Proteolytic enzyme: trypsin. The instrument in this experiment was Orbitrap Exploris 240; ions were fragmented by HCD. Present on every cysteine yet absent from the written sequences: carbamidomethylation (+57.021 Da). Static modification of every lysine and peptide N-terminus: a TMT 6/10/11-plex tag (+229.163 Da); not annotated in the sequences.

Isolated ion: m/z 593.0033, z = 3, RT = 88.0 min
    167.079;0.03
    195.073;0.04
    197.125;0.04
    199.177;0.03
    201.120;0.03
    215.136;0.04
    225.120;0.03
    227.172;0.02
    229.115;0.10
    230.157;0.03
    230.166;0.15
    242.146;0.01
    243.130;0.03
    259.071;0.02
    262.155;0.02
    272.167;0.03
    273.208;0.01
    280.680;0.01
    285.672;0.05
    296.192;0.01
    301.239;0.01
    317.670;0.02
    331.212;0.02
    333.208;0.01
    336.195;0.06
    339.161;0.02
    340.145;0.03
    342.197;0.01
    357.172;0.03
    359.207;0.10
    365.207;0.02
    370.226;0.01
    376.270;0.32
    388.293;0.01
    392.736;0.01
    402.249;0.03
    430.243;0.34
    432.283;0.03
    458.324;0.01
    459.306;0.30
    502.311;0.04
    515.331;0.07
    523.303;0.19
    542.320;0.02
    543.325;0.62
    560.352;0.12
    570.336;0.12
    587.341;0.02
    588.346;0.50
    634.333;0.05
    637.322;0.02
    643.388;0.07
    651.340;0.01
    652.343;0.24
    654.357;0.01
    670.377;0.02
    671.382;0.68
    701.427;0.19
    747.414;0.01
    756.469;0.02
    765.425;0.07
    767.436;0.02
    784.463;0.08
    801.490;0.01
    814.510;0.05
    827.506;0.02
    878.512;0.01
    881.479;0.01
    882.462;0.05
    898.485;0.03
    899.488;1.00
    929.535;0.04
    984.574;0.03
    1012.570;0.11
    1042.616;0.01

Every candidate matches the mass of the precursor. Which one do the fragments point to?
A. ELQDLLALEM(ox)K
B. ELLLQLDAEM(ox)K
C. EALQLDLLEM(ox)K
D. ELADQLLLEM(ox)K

C

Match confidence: 99%
Assignments: 376.270 y1, 523.303 y2, 262.155 y2++, 652.343 y3, 765.425 y4, 878.512 y5, 359.207 b1, 430.243 b2, 543.325 b3, 671.382 b4, 784.463 b5, 899.488 b6, 1012.570 b7, 459.306 y2-CH4SO, 230.157 y2-CH4SO++, 588.346 y3-CH4SO, 634.333 y3-H2O, 317.670 y3-H2O++, 701.427 y4-CH4SO, 747.414 y4-H2O, 814.510 y5-CH4SO, 929.535 y6-CH4SO, 1042.616 y7-CH4SO, 654.357 b4-NH3, 767.436 b5-NH3, 881.479 b6-H2O, 882.462 b6-NH3, 331.212 a1, 402.249 a2, 515.331 a3, 643.388 a4, 756.469 a5, 984.574 a7, 199.177 internal LL-CO, 201.120 internal LD-CO, 215.136 internal LE-CO, 225.120 internal LE-H2O, 227.172 internal LL, 229.115 internal LD, 242.146 internal LQ, 243.130 internal LE, 342.197 internal LDL, 357.172 internal QLD, 230.166 intact tag